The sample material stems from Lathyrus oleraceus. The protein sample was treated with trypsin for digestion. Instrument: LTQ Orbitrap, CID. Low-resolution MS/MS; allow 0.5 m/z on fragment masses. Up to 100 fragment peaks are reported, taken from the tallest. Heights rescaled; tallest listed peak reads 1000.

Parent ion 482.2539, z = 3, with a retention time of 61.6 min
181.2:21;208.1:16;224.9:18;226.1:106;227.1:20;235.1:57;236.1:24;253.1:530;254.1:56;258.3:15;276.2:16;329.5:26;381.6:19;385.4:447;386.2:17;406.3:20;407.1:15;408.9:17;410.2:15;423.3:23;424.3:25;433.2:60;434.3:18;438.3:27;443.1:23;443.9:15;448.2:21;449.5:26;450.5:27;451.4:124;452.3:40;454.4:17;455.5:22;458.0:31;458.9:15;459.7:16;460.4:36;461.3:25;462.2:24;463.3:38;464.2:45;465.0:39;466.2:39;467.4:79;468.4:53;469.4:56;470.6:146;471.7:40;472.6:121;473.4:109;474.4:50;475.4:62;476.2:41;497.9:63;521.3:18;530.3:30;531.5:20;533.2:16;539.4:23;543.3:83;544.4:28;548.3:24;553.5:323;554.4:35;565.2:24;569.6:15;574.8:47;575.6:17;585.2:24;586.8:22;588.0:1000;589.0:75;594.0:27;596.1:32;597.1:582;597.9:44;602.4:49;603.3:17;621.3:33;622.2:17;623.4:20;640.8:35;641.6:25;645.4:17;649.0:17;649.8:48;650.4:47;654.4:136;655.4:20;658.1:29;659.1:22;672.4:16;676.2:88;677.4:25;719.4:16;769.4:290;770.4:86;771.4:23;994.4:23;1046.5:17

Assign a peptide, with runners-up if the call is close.
  HDPTPKPEAPVEK [firm, 99%]

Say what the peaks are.
472.6 -> y4 | 543.3 -> y5 | 769.4 -> y7 | 385.4 -> y7++ | 449.5 -> y8++ | 994.4 -> y9 | 497.9 -> y9++ | 597.1 -> y11++ | 654.4 -> y12++ | 253.1 -> b2 | 451.4 -> b4 | 226.1 -> b4++ | 676.2 -> b6 | 588.0 -> y11-H2O++ | 235.1 -> b2-H2O | 433.2 -> b4-H2O | 434.3 -> b4-H2O isotope | 452.3 -> b4 isotope | 544.4 -> y5 isotope | 677.4 -> b6 isotope | 770.4 -> y7 isotope

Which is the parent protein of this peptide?
60S ribosomal protein L6 (KIW84_052090, A0A9D4WR70, Pisum sativum), residues 56 to 68.

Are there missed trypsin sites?
None were missed.

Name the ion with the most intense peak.
What appears at m/z 588.0 is y11-H2O++, namely the last 11 residues (PTPKPEAPVEK), charge 2+ after loss of water.